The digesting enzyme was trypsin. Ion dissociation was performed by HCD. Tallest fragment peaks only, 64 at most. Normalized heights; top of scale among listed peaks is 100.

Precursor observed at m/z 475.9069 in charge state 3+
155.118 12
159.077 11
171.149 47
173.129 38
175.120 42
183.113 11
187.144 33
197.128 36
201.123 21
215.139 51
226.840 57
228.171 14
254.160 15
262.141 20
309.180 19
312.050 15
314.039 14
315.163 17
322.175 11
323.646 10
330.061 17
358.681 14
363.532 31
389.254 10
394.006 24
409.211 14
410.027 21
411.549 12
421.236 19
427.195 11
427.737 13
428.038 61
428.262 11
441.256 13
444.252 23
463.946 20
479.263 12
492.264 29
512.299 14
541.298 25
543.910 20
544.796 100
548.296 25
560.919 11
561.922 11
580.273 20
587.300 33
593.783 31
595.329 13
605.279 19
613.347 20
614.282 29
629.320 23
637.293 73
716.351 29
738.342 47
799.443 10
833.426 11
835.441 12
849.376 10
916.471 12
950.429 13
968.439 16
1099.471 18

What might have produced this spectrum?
{"VVKMTETGGNFDK": "99%"}

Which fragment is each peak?
y2 = 262.141, y3 = 409.211, y5 = 580.273, y6 = 637.293, y7 = 738.342, y9 = 968.439, y10 = 1099.471, y11++ = 614.282, y8-H2O = 849.376, y9-H2O = 950.429, y11-H2O++ = 605.279, b3-H2O++ = 155.118, b4-NH3 = 441.256, a2 = 171.149

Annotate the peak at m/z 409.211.
The ion y3 gives the peak at m/z 409.211; it corresponds to the last 3 residues (FDK), charge 1+.

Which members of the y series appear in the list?
y2, y3, y5, y6, y7, y9, y10 and y11.

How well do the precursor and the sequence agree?
The calculated value is m/z 475.9063, and the resulting error is +1.3 ppm.

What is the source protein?
3-hydroxydecanoyl-[acyl-carrier-protein] dehydratase (fabA, P0A6Q4), residues 40 to 52.